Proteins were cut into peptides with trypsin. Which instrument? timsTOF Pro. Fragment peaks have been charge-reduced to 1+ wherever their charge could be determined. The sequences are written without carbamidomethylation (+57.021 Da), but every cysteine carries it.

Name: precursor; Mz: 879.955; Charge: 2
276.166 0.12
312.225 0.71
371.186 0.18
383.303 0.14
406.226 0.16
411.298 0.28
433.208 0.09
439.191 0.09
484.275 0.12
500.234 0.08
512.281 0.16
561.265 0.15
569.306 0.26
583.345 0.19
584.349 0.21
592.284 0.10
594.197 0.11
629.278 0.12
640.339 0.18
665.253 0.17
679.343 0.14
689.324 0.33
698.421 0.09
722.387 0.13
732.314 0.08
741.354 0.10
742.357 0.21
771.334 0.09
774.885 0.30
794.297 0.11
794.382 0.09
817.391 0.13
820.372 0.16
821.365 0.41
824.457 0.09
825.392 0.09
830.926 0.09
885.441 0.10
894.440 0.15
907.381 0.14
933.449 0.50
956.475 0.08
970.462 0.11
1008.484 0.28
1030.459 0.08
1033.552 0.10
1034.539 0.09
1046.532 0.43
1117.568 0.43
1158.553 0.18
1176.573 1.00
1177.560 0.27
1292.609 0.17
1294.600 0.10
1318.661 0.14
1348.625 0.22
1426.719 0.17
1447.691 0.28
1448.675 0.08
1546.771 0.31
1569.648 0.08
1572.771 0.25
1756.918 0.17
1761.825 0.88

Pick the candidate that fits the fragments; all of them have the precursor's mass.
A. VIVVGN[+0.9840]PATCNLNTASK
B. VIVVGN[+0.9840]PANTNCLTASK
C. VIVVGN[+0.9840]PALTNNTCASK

Choose B, VIVVGN[+0.9840]PANTNCLTASK. Match counts for b and y ions: 9 for A, 11 for B and 8 for C.

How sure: 98%
Peak assignments:
312.225  b3
383.303  a4
406.226  y4
411.298  b4
583.345  b6
679.343  y6
894.440  y8
1008.484  y9
1158.553  y11-H2O
1176.573  y11
1348.625  y13
1447.691  y14
1546.771  y15